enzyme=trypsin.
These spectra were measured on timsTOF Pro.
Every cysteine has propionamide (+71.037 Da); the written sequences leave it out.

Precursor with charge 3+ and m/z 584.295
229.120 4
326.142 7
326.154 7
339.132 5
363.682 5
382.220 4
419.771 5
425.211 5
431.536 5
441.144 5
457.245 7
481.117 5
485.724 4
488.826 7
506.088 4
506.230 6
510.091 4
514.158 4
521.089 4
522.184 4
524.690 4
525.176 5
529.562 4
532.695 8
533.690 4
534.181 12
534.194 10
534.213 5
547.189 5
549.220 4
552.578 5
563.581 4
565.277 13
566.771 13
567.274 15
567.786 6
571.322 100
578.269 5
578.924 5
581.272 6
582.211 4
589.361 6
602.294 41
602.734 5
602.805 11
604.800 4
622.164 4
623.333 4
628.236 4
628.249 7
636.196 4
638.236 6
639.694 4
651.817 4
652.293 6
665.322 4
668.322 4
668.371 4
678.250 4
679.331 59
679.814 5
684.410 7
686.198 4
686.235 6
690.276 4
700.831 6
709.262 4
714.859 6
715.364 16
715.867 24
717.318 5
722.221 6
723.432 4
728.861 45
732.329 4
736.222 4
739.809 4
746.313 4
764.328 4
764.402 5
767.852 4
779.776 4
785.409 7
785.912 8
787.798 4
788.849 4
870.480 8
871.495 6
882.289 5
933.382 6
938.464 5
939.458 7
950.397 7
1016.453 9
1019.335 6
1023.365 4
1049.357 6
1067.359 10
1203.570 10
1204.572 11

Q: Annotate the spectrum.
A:
229.120: b2 +DL
764.402: b6
938.464: b7 +C
566.771: b9 2+ +HG
1203.570: b10 +A
602.294: b10 2+
679.331: b12 2+ +PG
728.861: b13 2+ +V
785.409: b14 2+ +I
567.274: b9 2+ isotope
785.912: b14 2+ isotope
1204.572: b10 isotope

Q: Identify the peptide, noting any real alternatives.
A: DLLVHWCHGAPGVIY (prob. 98%)